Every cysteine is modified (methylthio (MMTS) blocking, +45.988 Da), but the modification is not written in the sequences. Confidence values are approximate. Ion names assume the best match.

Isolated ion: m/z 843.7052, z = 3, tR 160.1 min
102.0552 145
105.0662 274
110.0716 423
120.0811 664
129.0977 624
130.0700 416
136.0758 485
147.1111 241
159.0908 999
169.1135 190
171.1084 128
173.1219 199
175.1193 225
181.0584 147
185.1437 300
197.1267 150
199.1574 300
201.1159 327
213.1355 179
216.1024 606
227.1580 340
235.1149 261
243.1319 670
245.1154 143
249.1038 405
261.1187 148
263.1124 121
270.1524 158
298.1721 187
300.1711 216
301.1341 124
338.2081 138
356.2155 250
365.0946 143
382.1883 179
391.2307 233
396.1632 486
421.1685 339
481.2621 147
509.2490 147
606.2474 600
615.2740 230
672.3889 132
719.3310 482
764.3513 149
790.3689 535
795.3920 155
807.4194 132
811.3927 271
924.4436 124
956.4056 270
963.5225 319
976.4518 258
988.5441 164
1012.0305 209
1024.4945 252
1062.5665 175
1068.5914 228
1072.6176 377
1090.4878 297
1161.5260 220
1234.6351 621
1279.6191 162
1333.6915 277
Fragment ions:
y(1)	175.1193
y(3)	421.1685
y(5)	606.2474
y(6)	719.3310
y(7)	790.3689
y(8)	976.4518
y(9)	1090.4878
y(10)	1161.5260
imm(Y)	136.0758
imm(W)	159.0908
Putative IDs:
* TSWQDLSSWNYANWAIGQPCR: 90%
Modifications: only the fixed ones | Molecular formula: C112H157N31O33S2 | Calculated mass: 2528.1001 Da | Explained intensity: 24% | Cleavages seen: 8 of 20 | From protein: Tandem PRG2/PRG3 pair (PGR2/3, A0A1L1RYE4) | Residues: 102-122 | Protein's organism: Gallus gallus | Precursor neutral mass: 2528.094 Da | Order taken from the database: T1-Y11, G17-Q18, P19-C20

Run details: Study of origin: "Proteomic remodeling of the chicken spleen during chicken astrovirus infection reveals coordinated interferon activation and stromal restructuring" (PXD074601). Taxonomy: Gallus gallus. Conditions of this sample: strain: specific-pathogen-free White Leghorn; material: spleen; time: 4 days post-infection. The digesting enzyme was trypsin. The peptides were measured on Q Exactive.